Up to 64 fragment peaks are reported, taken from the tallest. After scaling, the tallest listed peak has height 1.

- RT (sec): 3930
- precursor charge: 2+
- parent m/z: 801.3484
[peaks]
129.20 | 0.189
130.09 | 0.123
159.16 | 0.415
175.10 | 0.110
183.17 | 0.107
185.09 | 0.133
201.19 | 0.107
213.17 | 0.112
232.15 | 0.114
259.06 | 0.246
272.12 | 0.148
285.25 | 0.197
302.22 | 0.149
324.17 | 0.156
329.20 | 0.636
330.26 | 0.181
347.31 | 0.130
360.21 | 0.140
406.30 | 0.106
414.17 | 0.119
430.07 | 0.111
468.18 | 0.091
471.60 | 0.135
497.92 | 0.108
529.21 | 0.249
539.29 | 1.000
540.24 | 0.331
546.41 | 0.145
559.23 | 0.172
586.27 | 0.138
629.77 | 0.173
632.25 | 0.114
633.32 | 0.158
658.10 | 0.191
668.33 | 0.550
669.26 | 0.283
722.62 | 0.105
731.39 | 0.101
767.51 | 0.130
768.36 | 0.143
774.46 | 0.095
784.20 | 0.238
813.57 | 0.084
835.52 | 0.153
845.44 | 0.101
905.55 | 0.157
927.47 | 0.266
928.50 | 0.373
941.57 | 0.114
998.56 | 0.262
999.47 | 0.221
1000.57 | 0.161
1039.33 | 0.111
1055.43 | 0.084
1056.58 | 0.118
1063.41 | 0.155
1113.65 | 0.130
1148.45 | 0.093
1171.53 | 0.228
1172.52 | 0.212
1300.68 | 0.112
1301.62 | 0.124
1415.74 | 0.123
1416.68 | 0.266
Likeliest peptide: WDEDEC(cam)VEPLPGR, 0.99
PTMs: carbamidomethylation on C6
Chemical formula: C68H100N18O25S
Calculated monoisotopic mass: 1600.6828 Da
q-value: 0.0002
Measured neutral mass: 1600.682 Da
Order not fixed by the main ion series: P9-L10
Interpreted peaks:
- 175.10: y1
- 232.15: y2
- 329.20: y3
- 539.29: y5
- 668.33: y6
- 767.51: y7
- 927.47: y8
- 1056.58: y9
- 1171.53: y10
- 586.27: y10^2
- 1300.68: y11
- 1415.74: y12
- 302.22: b2
- 1063.41: b8
- 540.24: y5 iso1
- 669.26: y6 iso1
- 1172.52: y10 iso1

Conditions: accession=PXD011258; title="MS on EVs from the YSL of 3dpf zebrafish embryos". Taxon: Danio rerio. Enzyme used for proteolysis: trypsin. Which instrument and fragmentation? LTQ Orbitrap and HCD. Fragment masses are of low resolution, good to about 0.5 m/z.